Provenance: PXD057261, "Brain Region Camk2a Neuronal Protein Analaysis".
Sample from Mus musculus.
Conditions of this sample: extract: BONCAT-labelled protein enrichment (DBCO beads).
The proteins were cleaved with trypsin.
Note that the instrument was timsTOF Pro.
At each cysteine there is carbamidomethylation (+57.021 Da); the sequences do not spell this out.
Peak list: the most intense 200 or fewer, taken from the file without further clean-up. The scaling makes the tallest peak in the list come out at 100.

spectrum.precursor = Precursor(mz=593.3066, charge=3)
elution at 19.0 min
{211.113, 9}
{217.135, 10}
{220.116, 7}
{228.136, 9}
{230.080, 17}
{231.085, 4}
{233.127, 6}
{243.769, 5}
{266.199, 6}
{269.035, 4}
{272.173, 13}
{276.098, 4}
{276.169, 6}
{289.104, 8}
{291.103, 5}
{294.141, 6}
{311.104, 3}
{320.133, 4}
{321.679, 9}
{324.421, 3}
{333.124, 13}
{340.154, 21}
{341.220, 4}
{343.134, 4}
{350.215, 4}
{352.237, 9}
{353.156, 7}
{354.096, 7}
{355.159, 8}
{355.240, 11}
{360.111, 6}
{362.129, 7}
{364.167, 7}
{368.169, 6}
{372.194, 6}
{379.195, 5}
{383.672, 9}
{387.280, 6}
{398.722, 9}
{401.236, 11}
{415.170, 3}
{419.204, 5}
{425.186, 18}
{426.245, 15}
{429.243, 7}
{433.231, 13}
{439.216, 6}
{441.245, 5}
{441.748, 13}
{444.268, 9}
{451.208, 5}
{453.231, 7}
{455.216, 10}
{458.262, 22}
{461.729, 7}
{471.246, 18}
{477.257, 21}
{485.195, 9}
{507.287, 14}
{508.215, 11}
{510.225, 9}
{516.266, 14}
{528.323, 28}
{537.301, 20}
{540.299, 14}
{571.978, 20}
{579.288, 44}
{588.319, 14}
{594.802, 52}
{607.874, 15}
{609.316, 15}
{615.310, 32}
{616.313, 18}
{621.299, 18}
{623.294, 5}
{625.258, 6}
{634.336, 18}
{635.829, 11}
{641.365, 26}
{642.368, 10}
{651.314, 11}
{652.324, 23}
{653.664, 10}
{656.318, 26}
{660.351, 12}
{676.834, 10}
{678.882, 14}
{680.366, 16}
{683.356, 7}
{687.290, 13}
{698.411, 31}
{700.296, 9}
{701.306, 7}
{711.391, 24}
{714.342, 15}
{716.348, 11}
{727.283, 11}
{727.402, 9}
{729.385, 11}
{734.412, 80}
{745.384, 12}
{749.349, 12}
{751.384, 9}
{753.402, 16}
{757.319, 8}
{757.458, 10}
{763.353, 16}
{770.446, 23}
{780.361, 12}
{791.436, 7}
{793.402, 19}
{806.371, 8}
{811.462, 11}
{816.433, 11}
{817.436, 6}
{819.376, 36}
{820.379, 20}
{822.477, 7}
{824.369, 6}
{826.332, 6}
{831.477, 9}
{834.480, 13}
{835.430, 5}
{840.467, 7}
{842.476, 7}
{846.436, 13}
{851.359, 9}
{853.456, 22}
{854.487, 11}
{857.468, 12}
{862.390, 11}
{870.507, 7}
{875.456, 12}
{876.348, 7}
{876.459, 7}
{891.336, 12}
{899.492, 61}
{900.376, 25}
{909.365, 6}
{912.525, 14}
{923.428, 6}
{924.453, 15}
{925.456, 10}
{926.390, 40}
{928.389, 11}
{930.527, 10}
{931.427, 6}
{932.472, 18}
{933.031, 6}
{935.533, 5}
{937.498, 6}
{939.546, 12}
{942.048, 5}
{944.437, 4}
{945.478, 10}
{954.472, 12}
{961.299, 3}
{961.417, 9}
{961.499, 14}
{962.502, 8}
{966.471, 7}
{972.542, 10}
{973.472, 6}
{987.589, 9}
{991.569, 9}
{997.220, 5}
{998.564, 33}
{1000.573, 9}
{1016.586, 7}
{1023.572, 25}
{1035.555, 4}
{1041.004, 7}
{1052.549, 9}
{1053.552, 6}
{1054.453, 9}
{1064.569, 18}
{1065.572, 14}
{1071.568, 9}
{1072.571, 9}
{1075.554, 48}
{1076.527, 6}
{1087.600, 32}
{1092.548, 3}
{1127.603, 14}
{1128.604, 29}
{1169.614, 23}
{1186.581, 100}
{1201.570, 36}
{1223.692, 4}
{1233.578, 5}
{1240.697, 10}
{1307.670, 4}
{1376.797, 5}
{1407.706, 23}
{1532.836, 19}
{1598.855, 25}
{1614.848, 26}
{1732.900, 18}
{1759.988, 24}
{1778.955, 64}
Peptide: YM[Oxidation]INLEVEELKQPR
Match confidence: 0.99
Close rivals: none found
Precursor error: -5.6 ppm
Cleavages seen: 9 of 13
Protein: Testis-specific Y-encoded-like protein 4 (Tspyl4, Q8VD63)
Residues: 270-283
Protein's organism: Mus musculus
Neutral mass: 1776.898 Da
Residues whose order the peaks leave open: I3-N4, E9-L10, K11-Q12, P13-R14
Peak annotations:
y2: 272.173
b2: 311.104
y7-H2O++: 441.245
y4: 528.323
p-CH4SO+++: 571.978
b5: 651.314
y12++: 734.412
y6: 770.446
b6: 780.361
b13-H2O++: 793.402
b7-NH3: 862.390
y7: 899.492
y8: 998.564
y9: 1127.603
b10-NH3: 1233.578
y10: 1240.697
y13: 1614.848